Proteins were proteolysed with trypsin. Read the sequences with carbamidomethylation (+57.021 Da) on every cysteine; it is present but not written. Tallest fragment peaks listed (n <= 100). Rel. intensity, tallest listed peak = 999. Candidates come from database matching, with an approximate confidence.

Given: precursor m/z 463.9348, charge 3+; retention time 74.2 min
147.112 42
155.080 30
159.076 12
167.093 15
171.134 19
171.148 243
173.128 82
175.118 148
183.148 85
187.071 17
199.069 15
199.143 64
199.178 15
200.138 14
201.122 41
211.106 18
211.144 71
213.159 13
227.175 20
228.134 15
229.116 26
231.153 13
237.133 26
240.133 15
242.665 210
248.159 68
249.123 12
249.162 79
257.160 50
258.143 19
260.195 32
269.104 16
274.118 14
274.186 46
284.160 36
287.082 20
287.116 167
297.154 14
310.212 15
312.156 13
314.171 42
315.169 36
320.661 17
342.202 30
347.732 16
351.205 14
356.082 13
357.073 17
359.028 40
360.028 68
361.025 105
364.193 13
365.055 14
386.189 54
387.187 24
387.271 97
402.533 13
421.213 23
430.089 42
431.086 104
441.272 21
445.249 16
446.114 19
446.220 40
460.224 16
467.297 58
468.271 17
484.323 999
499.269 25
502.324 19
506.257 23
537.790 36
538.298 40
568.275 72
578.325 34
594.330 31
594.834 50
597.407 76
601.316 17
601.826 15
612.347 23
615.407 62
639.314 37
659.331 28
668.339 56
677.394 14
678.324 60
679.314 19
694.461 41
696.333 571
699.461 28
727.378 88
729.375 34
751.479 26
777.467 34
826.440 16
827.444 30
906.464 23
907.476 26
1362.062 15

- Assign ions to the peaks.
  y1 +R 175.118, y2 +V 274.186, y3 +L 387.271, y4 +P 484.323, y4^2 242.665, y5 +L 597.407, y6 +P 694.461, y6^2 347.732, y7 +G 751.479, b2 +KE 258.143, b3 +Y 421.213, b3^2 211.106, b4 +F 568.275, b5 +A 639.314, b6 +G 696.333, b8 +PL 906.464, y2-NH3 257.160, y4-NH3 467.297, b2-H2O 240.133, b6-H2O 678.324, b6-NH3 679.314, a6 668.339, int. GP 155.080, int. PL-CO 183.148, int. PL 211.144, int. LV 213.159, int. PLV 310.212

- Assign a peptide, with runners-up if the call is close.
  {"KEYFAGPLPLVR": 0.99}

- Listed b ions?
  b2, b3, b4, b5, b6 and b8.